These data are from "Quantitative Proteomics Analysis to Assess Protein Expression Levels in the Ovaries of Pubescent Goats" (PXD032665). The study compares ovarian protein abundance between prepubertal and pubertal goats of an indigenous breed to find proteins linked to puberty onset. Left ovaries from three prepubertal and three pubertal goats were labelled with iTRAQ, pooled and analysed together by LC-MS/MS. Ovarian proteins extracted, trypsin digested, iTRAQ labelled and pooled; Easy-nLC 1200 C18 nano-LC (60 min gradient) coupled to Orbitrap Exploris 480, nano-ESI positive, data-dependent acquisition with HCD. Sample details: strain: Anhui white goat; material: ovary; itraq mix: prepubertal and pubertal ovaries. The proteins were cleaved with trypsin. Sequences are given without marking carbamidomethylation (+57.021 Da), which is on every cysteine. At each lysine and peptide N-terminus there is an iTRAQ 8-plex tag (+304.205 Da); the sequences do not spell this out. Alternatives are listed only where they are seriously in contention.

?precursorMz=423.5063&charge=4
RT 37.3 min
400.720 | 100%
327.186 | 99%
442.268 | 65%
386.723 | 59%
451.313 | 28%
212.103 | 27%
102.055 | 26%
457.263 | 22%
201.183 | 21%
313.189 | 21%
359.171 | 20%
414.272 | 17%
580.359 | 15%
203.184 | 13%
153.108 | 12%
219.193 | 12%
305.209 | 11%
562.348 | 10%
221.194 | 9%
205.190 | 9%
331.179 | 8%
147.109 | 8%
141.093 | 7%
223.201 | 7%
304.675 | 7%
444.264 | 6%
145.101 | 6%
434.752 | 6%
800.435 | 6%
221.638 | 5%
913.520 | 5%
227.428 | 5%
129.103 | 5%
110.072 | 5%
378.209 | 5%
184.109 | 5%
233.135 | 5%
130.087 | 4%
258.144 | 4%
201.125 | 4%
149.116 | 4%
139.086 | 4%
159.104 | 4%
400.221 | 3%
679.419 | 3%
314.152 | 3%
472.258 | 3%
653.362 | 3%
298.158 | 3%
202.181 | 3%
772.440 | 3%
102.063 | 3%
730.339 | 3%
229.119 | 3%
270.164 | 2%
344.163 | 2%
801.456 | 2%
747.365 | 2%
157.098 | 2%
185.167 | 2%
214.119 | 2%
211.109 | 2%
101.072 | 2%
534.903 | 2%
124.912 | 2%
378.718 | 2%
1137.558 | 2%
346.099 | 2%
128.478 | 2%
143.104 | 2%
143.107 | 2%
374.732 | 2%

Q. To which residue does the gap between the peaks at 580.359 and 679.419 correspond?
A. It works out to 99.060, which fits valine (V) (residue mass 99.068).

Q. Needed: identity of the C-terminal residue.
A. Residue: lysine (K).

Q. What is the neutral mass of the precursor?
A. 1689.996 Da; that is (m/z − 1.00728) times 4.

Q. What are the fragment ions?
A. 451.313: y1 +K | 580.359: y2 +E | 679.419: y3 +V | 313.189: y8⁴⁺ | 442.268: b1 +H | 221.638: b1²⁺ | 270.164: b2²⁺ +P | 653.362: b3 +N | 327.186: b3²⁺ | 800.435: b4 +F | 400.720: b4²⁺ | 913.520: b5 +L | 457.263: b5²⁺ | 562.348: y2-H2O | 414.272: a1 | 772.440: a4 | 212.103: int. PN | 229.119: int. VE | 359.171: int. PNF | 102.055: immonium E | 110.072: immonium H | 305.209: intact tag

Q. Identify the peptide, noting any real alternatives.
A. HPNFLVVEK
Conf.: secure